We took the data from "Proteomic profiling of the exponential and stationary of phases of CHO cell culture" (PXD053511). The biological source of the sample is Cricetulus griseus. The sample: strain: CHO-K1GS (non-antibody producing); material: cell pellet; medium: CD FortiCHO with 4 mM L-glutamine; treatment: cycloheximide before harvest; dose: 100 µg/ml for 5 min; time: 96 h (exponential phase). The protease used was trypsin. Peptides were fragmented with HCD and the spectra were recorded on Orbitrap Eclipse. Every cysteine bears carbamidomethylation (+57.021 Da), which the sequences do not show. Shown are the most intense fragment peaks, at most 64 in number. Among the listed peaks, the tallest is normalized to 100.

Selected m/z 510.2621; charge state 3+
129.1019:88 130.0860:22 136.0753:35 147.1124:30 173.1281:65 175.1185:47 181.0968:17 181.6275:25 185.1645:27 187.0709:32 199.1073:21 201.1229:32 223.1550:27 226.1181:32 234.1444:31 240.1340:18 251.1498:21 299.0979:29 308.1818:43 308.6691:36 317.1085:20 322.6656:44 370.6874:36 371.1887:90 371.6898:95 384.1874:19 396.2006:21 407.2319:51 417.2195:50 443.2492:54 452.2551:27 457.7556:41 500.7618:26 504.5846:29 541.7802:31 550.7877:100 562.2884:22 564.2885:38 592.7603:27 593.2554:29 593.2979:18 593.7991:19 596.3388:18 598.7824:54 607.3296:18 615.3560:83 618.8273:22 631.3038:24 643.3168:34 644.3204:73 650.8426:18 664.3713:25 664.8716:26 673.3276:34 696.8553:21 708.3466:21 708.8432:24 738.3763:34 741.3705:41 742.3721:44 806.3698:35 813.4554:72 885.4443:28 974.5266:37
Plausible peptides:
  HIQQHFYQNVSK (prob. 99%)
Modified residues: none
Precursor error: +4.1 ppm
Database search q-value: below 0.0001
Observed mass: 1527.764 Da
Residues the ladder does not order: H1-I2, Q3-H5, Y7-N9
Peak annotations: {"y(1)": 147.11, "y(2)": 234.14, "y(6)": 738.38, "y(7)": 885.44, "b(2)": 251.15, "b(5)": 644.32, "b(5)++": 322.67, "b(6)++": 396.20, "b(9)++": 598.78, "y(1)-H2O": 129.10, "y(1)-NH3": 130.09, "y(10)-NH3++": 631.30, "a(2)": 223.16, "precursor-NH3+++": 504.58, "imm. Y": 136.08}